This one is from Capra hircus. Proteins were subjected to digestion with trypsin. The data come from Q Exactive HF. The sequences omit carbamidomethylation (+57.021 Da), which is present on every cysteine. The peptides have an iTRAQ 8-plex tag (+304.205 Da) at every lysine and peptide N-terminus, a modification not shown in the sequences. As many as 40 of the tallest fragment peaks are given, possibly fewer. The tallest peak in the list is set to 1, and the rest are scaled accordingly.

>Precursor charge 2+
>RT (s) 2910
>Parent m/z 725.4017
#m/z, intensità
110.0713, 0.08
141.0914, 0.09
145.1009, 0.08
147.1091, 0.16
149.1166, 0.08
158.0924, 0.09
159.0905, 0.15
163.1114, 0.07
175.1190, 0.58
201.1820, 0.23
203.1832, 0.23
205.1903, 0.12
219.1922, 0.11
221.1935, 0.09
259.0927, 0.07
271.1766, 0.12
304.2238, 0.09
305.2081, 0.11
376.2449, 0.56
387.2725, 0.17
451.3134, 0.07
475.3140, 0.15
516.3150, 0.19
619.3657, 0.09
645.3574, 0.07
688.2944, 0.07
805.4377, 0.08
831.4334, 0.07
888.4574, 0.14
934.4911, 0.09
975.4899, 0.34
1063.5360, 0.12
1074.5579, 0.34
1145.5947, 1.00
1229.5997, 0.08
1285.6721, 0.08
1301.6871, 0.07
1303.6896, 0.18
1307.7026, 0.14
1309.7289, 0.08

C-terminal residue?
Arginine, i.e. R.

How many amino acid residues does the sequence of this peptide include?
Residue count: 10.

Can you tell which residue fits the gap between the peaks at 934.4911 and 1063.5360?
The gap amounts to 129.0449; the matching residue is glutamate (E) at residue mass 129.0426.

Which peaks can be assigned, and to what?
175.1190,y1 +R
387.2725,y3 +VL
516.3150,y4 +E
645.3574,y5 +E
831.4334,y6 +W
888.4574,y7 +G
975.4899,y8 +S
1074.5579,y9 +V
376.2449,b1 +A
475.3140,b2 +V
619.3657,b4 +SG
934.4911,b6 +WE
1063.5360,b7 +E
158.0924,y1-NH3
271.1766,y2-NH3
259.0927,internal EE
159.0905,imm(W)

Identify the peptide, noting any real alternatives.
{"AVSGWEEVLR": "99%"}

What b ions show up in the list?
b1, b2, b4, b6 and b7.